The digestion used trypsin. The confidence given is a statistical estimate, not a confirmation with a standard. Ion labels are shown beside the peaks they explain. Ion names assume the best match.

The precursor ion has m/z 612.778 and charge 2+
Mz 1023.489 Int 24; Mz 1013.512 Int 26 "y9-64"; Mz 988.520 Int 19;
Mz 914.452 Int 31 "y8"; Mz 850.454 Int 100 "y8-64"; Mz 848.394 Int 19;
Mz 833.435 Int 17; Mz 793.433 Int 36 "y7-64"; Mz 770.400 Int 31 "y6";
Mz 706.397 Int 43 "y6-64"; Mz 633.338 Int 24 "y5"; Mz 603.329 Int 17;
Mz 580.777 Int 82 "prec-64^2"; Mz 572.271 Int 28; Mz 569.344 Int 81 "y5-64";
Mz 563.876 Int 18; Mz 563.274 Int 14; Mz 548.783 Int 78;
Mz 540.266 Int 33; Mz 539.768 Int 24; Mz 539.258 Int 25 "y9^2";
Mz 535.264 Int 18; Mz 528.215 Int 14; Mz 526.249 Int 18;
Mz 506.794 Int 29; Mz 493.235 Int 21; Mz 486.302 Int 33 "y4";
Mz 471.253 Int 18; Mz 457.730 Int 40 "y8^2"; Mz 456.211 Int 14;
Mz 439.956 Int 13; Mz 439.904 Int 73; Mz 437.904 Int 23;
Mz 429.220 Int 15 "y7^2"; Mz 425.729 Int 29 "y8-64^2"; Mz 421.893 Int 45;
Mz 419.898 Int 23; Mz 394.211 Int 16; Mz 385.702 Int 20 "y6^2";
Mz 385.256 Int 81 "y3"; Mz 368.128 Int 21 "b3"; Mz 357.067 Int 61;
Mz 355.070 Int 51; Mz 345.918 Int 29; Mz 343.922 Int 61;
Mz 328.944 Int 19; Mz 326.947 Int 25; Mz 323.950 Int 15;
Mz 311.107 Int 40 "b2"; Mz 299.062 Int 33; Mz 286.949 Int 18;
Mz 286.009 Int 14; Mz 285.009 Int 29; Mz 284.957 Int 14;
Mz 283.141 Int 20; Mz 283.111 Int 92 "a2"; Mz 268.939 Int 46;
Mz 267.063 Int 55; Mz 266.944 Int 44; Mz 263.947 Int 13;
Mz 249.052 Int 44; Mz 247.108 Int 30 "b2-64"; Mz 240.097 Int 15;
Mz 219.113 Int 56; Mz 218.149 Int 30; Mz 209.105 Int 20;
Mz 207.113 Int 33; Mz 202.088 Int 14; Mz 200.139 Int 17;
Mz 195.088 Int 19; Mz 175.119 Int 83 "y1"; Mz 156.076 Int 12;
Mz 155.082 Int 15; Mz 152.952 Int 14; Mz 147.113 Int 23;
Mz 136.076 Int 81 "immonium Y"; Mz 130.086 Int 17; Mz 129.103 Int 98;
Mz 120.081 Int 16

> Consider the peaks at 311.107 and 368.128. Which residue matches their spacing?
Gap 57.021: glycine (G), residue mass 57.021.

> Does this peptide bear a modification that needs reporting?
The answer is yes: oxidation on M1 and oxidation on M6.

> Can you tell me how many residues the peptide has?
A total of 10 residues.

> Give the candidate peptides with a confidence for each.
1. M[Oxidation]YGSHM[Oxidation]TPLR [very high, 99%]

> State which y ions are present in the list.
y1, y3, y4, y5, y6, y7, y8 and y9.